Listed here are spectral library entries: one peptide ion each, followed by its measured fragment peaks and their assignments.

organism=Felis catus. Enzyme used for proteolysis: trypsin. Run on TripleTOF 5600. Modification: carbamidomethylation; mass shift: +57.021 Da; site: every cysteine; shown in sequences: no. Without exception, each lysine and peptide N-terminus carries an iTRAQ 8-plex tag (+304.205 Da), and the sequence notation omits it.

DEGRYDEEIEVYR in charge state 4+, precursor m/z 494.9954
102.055, 27 (imm. E)
136.076, 86 (imm. Y)
139.087, 16
141.093, 15
145.103, 21
149.116, 13
153.107, 53
157.097, 14
158.081, 28
158.095, 28 (y1-NH3)
159.095, 13
160.086, 17
162.092, 24
163.096, 26
175.116, 50 (y1)
175.126, 22
183.114, 24
201.122, 22
201.184, 44
203.182, 18
205.189, 22
206.093, 20
215.140, 15
219.193, 33
221.197, 15
227.101, 13
229.111, 13
305.209, 17
308.142, 16
321.156, 55 (y2-NH3)
338.185, 37 (y2)
419.259, 17
420.231, 39 (b1)
420.250, 28
434.258, 46
437.257, 81 (y3)
451.306, 23
451.330, 21
461.298, 21
492.221, 16 (int. GRYD)
505.292, 60
508.338, 14
548.269, 16
548.291, 17 (y4-H2O)
549.266, 16 (y4-NH3)
549.289, 19 (b2)
566.292, 100 (y4)
567.315, 22
603.249, 14
621.245, 13
621.267, 19
635.788, 30
679.380, 31 (y5)
722.299, 16
731.381, 15
736.296, 15
750.300, 17
762.399, 14 (b4)
966.397, 16
994.395, 15
1040.489, 87 (b6)
1141.565, 27
1169.521, 41 (b7)
1298.585, 38 (b8)
Posterior probability: 90%

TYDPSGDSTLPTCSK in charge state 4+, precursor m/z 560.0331
133.042, 9 (imm. C(cam))
136.075, 27 (imm. Y)
141.096, 7
143.096, 13
145.103, 8
147.108, 8
153.066, 7
153.110, 11
158.078, 10
159.102, 7
160.085, 15
161.097, 7
162.092, 15
162.102, 9
163.098, 25
171.113, 21
175.116, 12
176.116, 7
199.107, 10
201.184, 22
203.187, 10
219.190, 16
221.194, 10
223.203, 8
279.097, 11
286.099, 7
305.215, 14
313.184, 13
323.224, 7
341.122, 9
357.138, 16 (int. DPSG)
359.124, 7
362.244, 19
388.244, 25
406.255, 37 (b1)
419.236, 7
448.740, 7 (y5 2+)
451.303, 17
451.324, 25
509.200, 9
538.345, 30 (y2)
541.295, 7
551.311, 13 (b2-H2O)
569.329, 10 (b2)
570.311, 7
640.296, 12
666.320, 10
666.348, 8
684.342, 100 (b3)
684.369, 36
685.315, 8
698.378, 12 (y3)
699.367, 11
746.385, 8
781.427, 6
799.418, 18 (y4)
809.404, 26
878.438, 7
878.482, 19
896.455, 13 (y5)
896.514, 7
1040.447, 7
1119.594, 13
1210.556, 12 (b9-H2O)
Posterior probability: 99%

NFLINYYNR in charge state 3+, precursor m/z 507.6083
136.076, 36 (imm. Y)
141.093, 4
143.102, 6
145.100, 4
147.112, 3
149.119, 3
158.092, 5 (y1-NH3)
159.090, 7
162.098, 3
175.121, 13 (y1)
201.185, 8
203.185, 4
205.189, 5
212.143, 4
219.196, 3
228.134, 9 (int. IN)
233.096, 4
250.118, 15 (int. NY-CO)
261.091, 4
272.137, 12 (y2-NH3)
278.114, 12 (int. NY)
289.157, 6 (y2)
299.138, 3
305.205, 8
305.210, 6 (tag ion)
391.257, 8 (a1)
418.255, 3
419.254, 100 (b1)
435.206, 5 (y3-NH3)
441.168, 3
451.314, 8
452.212, 5
452.232, 9 (y3)
453.285, 3
454.275, 8
455.290, 4
456.284, 3
521.301, 4
522.340, 3
538.301, 9
538.323, 35 (a2)
538.351, 13
555.336, 3
566.292, 8
566.322, 54 (b2)
567.336, 5
582.321, 11
583.342, 3
598.251, 3 (y4-NH3)
615.286, 15 (y4)
634.396, 4
651.403, 8 (a3)
679.396, 10 (b3)
679.425, 4
695.285, 3
712.293, 4
712.312, 7 (y5-NH3)
729.319, 23 (y5)
729.349, 15
729.385, 3
740.308, 4
842.409, 22 (y6)
842.448, 5
854.482, 5
Posterior probability: 99%

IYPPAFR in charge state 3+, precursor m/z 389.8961
112.087, 2 (imm. R-NH3)
126.055, 3
130.094, 2
136.076, 100 (imm. Y)
139.086, 7
141.092, 7
141.102, 14 (int. PA-CO)
143.099, 6
143.108, 6
145.103, 12
147.108, 6
149.117, 5
153.108, 12
157.098, 2
158.092, 9 (y1-NH3)
159.103, 2
161.109, 2
163.111, 2
169.097, 21 (int. PA)
175.119, 23 (y1)
188.152, 3
190.096, 7
191.117, 8 (int. AF-CO)
195.111, 3 (int. PP)
201.186, 2
203.184, 2
219.112, 4 (int. AF)
219.195, 2
233.130, 2
255.145, 3
262.152, 5
266.150, 4 (int. PPA)
304.225, 12
305.161, 5 (y2-NH3)
305.209, 16
316.166, 7 (int. PAF)
322.188, 6 (y2)
333.194, 3
334.178, 3
358.186, 2
376.198, 7 (y3-NH3)
385.219, 2
393.224, 12 (y3)
402.210, 2
413.215, 2 (int. PPAF)
417.296, 3
418.293, 51 (b1)
419.282, 2
430.243, 9
431.219, 2
431.235, 2
472.264, 2 (y4-H2O)
473.251, 17 (y4-NH3)
490.277, 79 (y4)
527.293, 4
553.357, 4 (a2)
569.313, 2
570.306, 7 (y5-NH3)
581.346, 4
581.366, 3 (b2)
587.325, 2
587.328, 32 (y5)
588.318, 4
750.391, 2 (y6)
Posterior probability: 99%